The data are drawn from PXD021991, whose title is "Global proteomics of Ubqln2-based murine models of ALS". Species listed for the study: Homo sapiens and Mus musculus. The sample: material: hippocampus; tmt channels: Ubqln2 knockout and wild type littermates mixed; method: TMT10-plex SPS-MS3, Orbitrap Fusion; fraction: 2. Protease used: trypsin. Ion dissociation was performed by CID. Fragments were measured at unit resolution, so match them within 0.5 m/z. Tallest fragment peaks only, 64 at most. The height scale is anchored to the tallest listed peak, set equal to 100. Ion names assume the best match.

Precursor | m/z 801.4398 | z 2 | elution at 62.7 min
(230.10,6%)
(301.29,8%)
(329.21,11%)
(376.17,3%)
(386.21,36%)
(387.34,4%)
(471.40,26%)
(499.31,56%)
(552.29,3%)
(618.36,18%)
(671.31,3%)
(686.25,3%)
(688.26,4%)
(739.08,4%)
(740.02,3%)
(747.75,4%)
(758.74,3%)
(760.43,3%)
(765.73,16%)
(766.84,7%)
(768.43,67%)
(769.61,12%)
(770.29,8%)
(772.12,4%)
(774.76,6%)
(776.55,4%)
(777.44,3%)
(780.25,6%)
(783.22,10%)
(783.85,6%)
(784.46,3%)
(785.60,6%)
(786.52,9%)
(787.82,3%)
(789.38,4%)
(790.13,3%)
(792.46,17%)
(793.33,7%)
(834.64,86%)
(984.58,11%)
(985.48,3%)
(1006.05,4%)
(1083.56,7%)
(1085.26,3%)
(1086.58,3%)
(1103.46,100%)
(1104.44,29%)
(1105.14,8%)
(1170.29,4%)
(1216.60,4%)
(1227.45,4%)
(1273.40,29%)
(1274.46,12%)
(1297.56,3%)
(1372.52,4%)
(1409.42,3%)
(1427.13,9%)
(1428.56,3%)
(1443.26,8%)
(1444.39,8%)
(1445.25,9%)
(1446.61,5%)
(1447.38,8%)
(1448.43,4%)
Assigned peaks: y(6) (618.36), y(8) +SE (834.64), y(11) +PGD (1103.46), y(11)²⁺ (552.29), y(12) +L (1216.60), b(1) +[+229.1629]-V (329.21), b(2) +G (386.21), b(3) +L (499.31), b(6) +PGD (768.43), b(8) +SE (984.58), b(9) +V (1083.56), y(11)-NH3 (1086.58), a(1) (301.29), a(3) (471.40), p-H2O²⁺ (792.46), b(2) 13C (387.34), b(6) 13C (769.61), b(8) 13C (985.48), y(11) 13C (1104.44)
Possible identities:
#1 [+229.1629]-VGLPGDSEVSGSLR (secure, 99%)
Modifications: a TMT 6/10/11-plex tag on the N-terminus
Precursor error: +1.7 ppm
Intensity explained: 65%
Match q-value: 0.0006
Source protein: Centriolar coiled-coil protein of 110 kDa (Ccp110, Q7TSH4)
Position in protein: 159-172
Organism: Mus musculus
Observed mass: 1600.865 Da
Order not fixed by the main ion series: P4-D6, S7-E8, S10-R14